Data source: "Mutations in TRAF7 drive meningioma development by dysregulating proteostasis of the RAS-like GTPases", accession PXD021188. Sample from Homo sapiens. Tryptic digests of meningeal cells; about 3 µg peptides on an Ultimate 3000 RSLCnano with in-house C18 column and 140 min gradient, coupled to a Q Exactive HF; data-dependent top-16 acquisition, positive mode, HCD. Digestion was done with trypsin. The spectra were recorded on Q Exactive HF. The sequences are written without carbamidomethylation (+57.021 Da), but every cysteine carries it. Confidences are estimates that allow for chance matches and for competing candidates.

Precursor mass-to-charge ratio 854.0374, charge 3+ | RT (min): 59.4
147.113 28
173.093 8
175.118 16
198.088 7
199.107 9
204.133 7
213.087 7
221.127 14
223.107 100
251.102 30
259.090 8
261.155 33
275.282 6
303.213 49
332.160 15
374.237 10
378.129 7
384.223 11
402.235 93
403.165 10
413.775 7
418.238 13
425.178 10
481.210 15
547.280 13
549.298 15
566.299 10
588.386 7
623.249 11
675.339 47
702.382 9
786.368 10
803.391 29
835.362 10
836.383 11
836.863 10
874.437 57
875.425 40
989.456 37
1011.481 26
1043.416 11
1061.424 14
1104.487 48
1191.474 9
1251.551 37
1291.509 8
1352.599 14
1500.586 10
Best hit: SYNQEHSQSFTFDDAQQEDRK
Match confidence: almost certain
Mods: none
Formula: C107H154N32O42
Backbone bonds with an ion: 13 of 20
From protein: Chaperone Ric-8A (RIC8A, Q9NPQ8)
Stretches of unproven order: S1-Y2, N3-S9
Assigned peaks:
mz,ion
147.113,y1
223.107,a2
251.102,b2
303.213,y2
378.129,FDD internal
418.238,y3
547.280,y4
675.339,y5
786.368,y6-NH3
803.391,y6
874.437,y7
989.456,y8
1043.416,b9-H2O
1061.424,b9
1104.487,y9
1191.474,b10-NH3
1251.551,y10
1352.599,y11